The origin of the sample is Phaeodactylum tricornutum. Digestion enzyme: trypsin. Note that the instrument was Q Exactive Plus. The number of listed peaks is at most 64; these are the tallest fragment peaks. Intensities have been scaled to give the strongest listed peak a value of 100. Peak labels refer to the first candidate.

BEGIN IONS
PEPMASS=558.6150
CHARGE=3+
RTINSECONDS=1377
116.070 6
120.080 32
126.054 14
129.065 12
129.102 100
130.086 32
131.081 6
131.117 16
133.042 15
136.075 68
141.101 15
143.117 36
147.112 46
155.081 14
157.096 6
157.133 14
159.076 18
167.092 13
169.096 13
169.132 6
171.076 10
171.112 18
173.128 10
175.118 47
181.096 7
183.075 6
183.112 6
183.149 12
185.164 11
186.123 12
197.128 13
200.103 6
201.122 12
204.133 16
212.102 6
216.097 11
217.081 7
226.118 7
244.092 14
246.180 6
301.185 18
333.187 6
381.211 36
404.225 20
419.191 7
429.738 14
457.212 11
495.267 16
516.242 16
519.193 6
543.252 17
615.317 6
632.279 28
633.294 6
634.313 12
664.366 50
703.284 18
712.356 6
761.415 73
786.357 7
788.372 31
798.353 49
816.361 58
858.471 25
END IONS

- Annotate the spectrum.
  147.112 → y1 +K
246.180 → y2 +V
664.366 → y6
761.415 → y7 +P
381.211 → y7++
858.471 → y8 +P
429.738 → y8++
632.279 → b5
816.361 → b7 +PS
457.212 → b8++ +P
633.294 → b12++
129.102 → y1-H2O
130.086 → y1-NH3
798.353 → b7-H2O
788.372 → a7
131.081 → int(AS-CO)
141.101 → int(PA-CO)
159.076 → int(AS)
169.096 → int(PA)
419.191 → int(PASY)
516.242 → int(PPASY)
519.193 → int(C[Carbamidomethyl]SRD)
133.042 → imm C(cam)
136.075 → imm Y

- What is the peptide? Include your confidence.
  LC[Carbamidomethyl]SRDPSPPPASYVK
Confidence in the match: confident

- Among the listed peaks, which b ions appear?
  b5, b7, b8 and b12.

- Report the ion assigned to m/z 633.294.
  m/z 633.294 is assigned as b12++, that is, the first 12 residues (LCSRDPSPPPAS), charge 2+.

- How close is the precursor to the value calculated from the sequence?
  Against the calculated m/z of 558.6154, the error is -0.7 ppm.